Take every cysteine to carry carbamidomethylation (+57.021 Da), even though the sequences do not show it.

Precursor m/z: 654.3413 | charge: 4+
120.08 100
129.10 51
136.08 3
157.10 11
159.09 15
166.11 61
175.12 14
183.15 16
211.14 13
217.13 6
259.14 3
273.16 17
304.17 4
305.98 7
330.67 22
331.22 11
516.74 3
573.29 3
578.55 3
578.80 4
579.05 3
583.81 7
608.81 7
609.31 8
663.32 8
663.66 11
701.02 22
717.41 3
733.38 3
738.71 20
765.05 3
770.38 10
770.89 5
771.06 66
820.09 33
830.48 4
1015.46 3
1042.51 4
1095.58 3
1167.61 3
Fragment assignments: 175.12 [y1 +R] | 331.22 [y2 +R] | 166.11 [y2++] | 273.16 [y4++ +VD] | 330.67 [y5++ +D] | 516.74 [y8++ +WAD] | 573.29 [y9++ +I] | 608.81 [y10++ +A] | 770.38 [y13++ +PPE] | 663.32 [y16+++ +YRE] | 701.02 [y17+++ +L] | 738.71 [y18+++ +L] | 771.06 [y19+++ +P] | 578.55 [y19++++] | 820.09 [y20+++ +F] | 157.10 [b2 +GV] | 304.17 [b3 +F] | 1015.46 [y8-NH3] | 1042.51 [y17-NH3++] | 129.10 [a2] | 183.15 [int(PL-CO)] | 211.14 [int(PL)] | 120.08 [immonium F] | 136.08 [immonium Y] | 159.09 [immonium W] | 578.80 [y19++++ isotope] | 579.05 [y19++++ 2nd isotope] | 609.31 [y10++ isotope] | 663.66 [y16+++ isotope]
Proposed sequence: GVFPLLYREPPEAIWADDVDRR (99%)
Mods: none; Formula: C120H180N32O34; Monoisotopic mass: 2613.3340 Da; Precursor mass error: +0.8 ppm; Explained intensity: 92%; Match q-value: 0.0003; Source protein: Pyruvate kinase PKLR (PKLR, P30613); Protein's organism: Homo sapiens; Precursor neutral mass: 2613.336 Da; Residues whose order the peaks leave open: G1-V2, Y7-E9, P10-E12, W15-D17, V19-D20

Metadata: Origin (species): Homo sapiens. Sample details: run type: fraction series; material: kidney cortex biopsy, pooled; fraction: gel slice 12. Protease used: trypsin. Analysis was carried out on Q Exactive HF.